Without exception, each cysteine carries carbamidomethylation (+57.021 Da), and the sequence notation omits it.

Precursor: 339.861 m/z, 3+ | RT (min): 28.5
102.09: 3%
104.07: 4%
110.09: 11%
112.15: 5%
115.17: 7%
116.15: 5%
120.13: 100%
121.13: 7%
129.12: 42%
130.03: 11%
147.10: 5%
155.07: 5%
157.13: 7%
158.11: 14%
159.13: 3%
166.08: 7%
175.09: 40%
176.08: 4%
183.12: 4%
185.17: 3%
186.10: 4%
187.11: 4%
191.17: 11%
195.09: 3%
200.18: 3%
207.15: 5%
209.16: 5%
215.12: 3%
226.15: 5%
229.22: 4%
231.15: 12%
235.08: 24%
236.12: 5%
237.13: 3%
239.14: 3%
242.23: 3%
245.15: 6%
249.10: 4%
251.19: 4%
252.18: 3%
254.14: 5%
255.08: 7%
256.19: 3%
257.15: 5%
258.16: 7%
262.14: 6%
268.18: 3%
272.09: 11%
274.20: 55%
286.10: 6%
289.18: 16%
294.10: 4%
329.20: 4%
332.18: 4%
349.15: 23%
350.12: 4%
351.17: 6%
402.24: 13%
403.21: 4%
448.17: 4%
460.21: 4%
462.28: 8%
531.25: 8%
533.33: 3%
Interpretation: AKDGLALSSR
Conf.: secure, 99%
Modifications: none; Theoretical neutral mass: 1016.5615 Da; Explained intensity: 16%; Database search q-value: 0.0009; From protein: Pantothenate synthetase (panC, Q8X930); Precursor neutral mass: 1016.561 Da; Order not shown by the fragments: A1-K2, D3-L5
Fragment ions: 158.11 = b3^2+ or y1-17; 175.09 = y1; 200.18 = b2; 262.14 = y2; 349.15 = y3; 350.12 = y3 iso1; 462.28 = y4; 533.33 = y5

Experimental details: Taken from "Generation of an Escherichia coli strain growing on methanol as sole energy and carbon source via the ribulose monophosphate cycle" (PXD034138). Organism: Escherichia coli. Digestion: trypsin. Spectrometer: Orbitrap Fusion Lumos. Low-resolution MS/MS; allow 0.5 m/z on fragment masses.